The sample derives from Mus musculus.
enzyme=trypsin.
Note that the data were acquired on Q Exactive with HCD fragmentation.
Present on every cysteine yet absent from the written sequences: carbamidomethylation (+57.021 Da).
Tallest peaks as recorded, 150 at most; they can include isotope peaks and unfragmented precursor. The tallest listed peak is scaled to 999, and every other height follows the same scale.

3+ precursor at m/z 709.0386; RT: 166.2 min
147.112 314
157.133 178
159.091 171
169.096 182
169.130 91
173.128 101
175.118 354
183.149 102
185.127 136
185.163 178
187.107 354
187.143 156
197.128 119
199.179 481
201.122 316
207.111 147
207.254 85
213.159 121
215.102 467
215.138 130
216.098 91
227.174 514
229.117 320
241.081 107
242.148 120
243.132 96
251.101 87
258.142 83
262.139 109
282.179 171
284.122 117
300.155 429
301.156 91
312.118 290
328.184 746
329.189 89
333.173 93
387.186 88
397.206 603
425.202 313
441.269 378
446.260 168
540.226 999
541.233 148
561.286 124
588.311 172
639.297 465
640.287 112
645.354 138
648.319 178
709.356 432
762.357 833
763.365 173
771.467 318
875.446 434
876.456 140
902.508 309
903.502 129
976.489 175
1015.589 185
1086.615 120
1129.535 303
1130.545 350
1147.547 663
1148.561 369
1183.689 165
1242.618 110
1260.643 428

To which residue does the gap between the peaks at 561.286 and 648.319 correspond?
That is a gap of 87.033, so it matches serine (S) (residue mass 87.032).

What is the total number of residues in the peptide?
Length: 20 residues.

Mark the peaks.
147.112 -> y(1); 262.139 -> y(2); 333.173 -> y(3); 446.260 -> y(4); 561.286 -> y(5); 648.319 -> y(6); 762.357 -> y(7); 875.446 -> y(8); 976.489 -> y(9); 1147.547 -> y(11); 1260.643 -> y(12); 241.081 -> b(2); 312.118 -> b(3); 425.202 -> b(4); 540.226 -> b(5); 639.297 -> b(6); 1129.535 -> y(11)-18; 1130.545 -> y(11)-17; 1242.618 -> y(12)-18; 284.122 -> a(3); 397.206 -> a(4); 157.133 -> int. AI-28; 185.127 -> int. AI; 185.163 -> int. VL-28; 187.107 -> int. DV-28; 187.143 -> int. TL-28; 197.128 -> int. TL-18; 199.179 -> int. LL-28; 201.122 -> int. ID-28; 213.159 -> int. VL; 215.102 -> int. DV; 215.138 -> int. TL; 216.098 -> int. NT; 227.174 -> int. LL; 229.117 -> int. ID; 300.155 -> int. AID; 328.184 -> int. IDV; 387.186 -> int. SDLA; 441.269 -> int. IDVL; 301.156 -> int. AID 13C; 329.189 -> int. IDV 13C; 541.233 -> b(5) 13C; 763.365 -> y(7) 13C; 876.456 -> y(8) 13C

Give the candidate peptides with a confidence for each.
1. [Gln->pyro-Glu]-QEAIDVLLLGNTLNSDLADK: confident

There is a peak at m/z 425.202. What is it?
Ion: b(4). m/z: 425.202. Corresponds to the first 4 residues (QEAI), charge 1+.